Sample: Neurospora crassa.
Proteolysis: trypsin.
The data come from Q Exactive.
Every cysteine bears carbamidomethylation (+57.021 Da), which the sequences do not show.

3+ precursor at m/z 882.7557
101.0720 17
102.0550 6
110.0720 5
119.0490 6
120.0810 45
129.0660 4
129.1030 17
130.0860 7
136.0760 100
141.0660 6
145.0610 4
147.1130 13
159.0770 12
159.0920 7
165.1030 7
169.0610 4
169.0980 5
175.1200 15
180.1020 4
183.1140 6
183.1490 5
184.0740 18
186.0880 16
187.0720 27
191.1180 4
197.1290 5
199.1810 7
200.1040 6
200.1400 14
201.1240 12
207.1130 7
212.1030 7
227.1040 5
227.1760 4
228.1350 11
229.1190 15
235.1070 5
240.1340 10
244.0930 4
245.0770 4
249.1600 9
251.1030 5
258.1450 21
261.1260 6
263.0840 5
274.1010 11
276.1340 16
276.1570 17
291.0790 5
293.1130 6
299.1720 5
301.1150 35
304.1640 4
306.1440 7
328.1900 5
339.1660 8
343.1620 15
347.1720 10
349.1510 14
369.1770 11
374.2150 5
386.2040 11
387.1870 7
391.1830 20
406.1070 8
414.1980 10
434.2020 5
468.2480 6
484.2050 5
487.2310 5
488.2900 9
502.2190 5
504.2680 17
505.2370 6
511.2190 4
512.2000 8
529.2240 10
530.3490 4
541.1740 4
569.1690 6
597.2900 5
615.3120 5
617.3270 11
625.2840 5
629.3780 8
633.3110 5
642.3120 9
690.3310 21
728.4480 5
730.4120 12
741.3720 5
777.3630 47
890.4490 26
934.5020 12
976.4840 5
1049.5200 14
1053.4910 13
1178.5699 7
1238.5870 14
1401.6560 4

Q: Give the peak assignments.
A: 147.11 (y1+); 276.16 (y2+); 391.18 (y3+); 504.27 (y4+); 633.31 (y5+); 690.33 (y6+); 777.36 (y7+); 890.45 (y8+); 1238.59 (y11+); 1401.66 (y12+); 187.07 (b2+); 301.12 (b3+); 414.20 (b4+); 529.22 (b5+); 642.31 (b6+); 741.37 (b7+); 129.10 (y1-H2O+); 130.09 (y1-NH3+); 258.15 (y2-H2O+); 169.06 (b2-H2O+); 511.22 (b5-H2O+); 512.20 (b5-NH3+); 625.28 (b6-NH3+); 159.08 (a2+); 386.20 (a4+); 145.06 (int(SG)); 183.11 (int(IS-H2O)); 186.09 (int(GQ)); 200.10 (int(QA)); 200.14 (int(NI-CO)); 201.12 (int(IS)); 207.11 (int(AY-CO)); 228.14 (int(NI)); 229.12 (int(ID)); 235.11 (int(AY)); 244.09 (int(EN)); 245.08 (int(DE)); 276.13 (int(FQ)); 306.14 (int(SAF)); 328.19 (int(DIV)); 343.16 (int(NID)); 347.17 (int(AFQ)); 349.15 (int(YGQ)); 387.19 (int(ISGE)); 434.20 (int(SAFQ)); 101.07 (Imm-Q); 102.06 (Imm-E); 120.08 (Imm-F); 136.08 (Imm-Y)

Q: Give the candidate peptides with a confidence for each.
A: GENIDIVSAFQAYGQYISGEIDEK
Confidence: secure, 99%
Competing matches: nothing close